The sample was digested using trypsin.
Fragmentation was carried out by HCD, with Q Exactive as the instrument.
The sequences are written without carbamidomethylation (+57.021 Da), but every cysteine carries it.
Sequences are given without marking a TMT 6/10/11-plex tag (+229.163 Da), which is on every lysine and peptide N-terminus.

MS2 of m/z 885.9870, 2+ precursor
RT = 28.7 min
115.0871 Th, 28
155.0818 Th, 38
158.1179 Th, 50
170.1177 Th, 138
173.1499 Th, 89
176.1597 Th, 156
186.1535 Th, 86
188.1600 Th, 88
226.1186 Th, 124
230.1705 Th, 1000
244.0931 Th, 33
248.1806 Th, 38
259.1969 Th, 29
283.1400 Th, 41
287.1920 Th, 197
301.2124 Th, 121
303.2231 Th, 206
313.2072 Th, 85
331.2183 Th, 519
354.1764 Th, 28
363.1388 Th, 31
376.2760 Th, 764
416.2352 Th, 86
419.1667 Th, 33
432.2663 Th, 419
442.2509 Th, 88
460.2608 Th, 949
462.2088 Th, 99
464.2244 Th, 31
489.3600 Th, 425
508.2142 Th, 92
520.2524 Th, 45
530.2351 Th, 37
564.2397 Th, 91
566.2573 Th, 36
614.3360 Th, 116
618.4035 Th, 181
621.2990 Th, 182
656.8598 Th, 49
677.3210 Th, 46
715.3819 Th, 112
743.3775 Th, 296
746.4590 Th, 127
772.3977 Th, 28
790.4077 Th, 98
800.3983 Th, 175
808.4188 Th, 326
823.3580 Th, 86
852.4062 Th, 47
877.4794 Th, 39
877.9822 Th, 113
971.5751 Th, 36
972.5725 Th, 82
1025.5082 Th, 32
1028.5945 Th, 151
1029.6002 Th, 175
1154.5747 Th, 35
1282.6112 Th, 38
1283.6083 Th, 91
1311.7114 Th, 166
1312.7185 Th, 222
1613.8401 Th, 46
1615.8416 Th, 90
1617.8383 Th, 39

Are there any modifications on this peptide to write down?
No reportable modification.

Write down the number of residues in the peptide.
It has 12 residues.

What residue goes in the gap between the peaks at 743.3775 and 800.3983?
The separation is 57.0208, consistent with glycine (G) at residue mass 57.0215.

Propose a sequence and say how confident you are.
TEPGEGPQQEIK [almost certain]

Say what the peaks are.
155.0818 int. PG, 226.1186 int. PQ, 230.1705 tag ion, 244.0931 int. GEG, 283.1400 int. GPQ, 303.2231 a1, 331.2183 b1, 354.1764 int. PQQ, 376.2760 y1, 432.2663 a2, 442.2509 b2-H2O, 460.2608 b2, 489.3600 y2, 566.2573 int. PGEGPQ, 614.3360 b4, 618.4035 y3, 715.3819 a5, 743.3775 b5, 746.4590 y4, 800.3983 b6, 877.4794 parent-NH3^2, 971.5751 y6, 1025.5082 b8, 1028.5945 y7, 1029.6002 y7 iso1, 1282.6112 b10, 1311.7114 y10, 1312.7185 y10 iso1

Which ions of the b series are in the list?
b1, b2, b4, b5, b6, b8 and b10.